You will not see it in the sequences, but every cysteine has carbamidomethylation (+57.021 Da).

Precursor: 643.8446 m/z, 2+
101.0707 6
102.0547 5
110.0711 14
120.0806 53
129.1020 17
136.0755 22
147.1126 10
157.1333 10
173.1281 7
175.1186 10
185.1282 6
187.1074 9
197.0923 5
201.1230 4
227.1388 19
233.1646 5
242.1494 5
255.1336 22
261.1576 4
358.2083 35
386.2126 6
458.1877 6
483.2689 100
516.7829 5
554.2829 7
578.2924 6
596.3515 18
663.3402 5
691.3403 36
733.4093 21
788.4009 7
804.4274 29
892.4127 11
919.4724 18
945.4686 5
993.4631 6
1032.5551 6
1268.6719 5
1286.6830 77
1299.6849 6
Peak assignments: 175.12: y1 | 386.21: y4 | 483.27: y5 | 596.35: y6 | 733.41: y7 | 919.47: y9 | 1032.56: y10 | 516.78: y10^2 | 255.13: b2 | 554.28: b5 | 691.34: b6 | 804.43: b7 | 227.14: a2 | 1286.68: precursor | 110.07: immonium H
Plausible peptides:
1. (+26)-DLLDAHIPPGGR | 85%
Mods: an acetaldehyde adduct on the N-terminus | Precursor mass error: -2.5 ppm | Bond coverage: 7 of 11 | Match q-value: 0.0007 | Observed mass: 1285.675 Da

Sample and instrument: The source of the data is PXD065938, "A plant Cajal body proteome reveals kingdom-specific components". Sample organism: Nicotiana benthamiana. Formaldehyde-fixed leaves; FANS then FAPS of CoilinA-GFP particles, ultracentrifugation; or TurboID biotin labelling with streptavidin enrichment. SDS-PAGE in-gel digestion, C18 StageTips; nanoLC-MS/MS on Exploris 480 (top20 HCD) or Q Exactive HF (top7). Sample conditions: material: leaf nuclear fractions and isolated Cajal bodies; extract: fluorescence-activated sorted nuclei and particles, crosslink reversed; method: label-free, Orbitrap Exploris 480, top20 HCD; pooled peak list. The digesting enzyme was trypsin. Processing: isotope clusters collapsed and converted to charge 1; other peaks left as measured.